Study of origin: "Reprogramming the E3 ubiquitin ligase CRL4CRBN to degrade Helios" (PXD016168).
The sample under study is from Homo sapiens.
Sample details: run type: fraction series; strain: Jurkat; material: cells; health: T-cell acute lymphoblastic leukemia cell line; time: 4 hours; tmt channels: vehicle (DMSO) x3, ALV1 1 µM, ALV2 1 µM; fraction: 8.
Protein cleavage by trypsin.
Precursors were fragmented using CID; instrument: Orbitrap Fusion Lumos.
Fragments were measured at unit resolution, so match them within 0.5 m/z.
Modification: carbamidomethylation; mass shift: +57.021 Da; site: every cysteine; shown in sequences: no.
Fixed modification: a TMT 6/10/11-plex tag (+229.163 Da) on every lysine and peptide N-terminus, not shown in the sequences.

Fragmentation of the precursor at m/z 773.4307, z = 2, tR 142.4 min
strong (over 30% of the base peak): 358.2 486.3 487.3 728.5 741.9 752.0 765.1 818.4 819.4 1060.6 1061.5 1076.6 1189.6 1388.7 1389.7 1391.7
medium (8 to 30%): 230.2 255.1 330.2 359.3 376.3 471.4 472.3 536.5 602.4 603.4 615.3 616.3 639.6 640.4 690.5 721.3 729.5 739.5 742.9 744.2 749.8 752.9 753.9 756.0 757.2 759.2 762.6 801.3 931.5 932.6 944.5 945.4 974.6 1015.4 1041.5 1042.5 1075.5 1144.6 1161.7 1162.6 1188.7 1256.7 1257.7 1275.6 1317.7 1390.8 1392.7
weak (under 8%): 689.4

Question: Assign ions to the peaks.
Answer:
* 255.1 = y(2)-NH3
* 330.2 = a(1)
* 358.2 = b(1)
* 359.3 = b(1) M+1
* 471.4 = b(2)
* 486.3 = y(4)
* 602.4 = b(3)
* 603.4 = b(3) M+1
* 615.3 = y(5)
* 689.4 = b(4)
* 728.5 = y(6)
* 729.5 = y(6) M+1
* 818.4 = b(5)
* 931.5 = b(6)
* 944.5 = y(8)
* 1060.6 = b(7)
* 1075.5 = y(9)
* 1144.6 = b(8)-NH3
* 1161.7 = b(8)
* 1188.7 = y(10)
* 1256.7 = b(9)-H2O
* 1257.7 = b(9)-NH3

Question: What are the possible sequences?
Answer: QLMSELETLPR
Match confidence: 99%

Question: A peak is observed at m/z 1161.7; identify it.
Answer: The peak at m/z 1161.7 belongs to b(8), i.e. the first 8 residues (QLMSELET), charge 1+.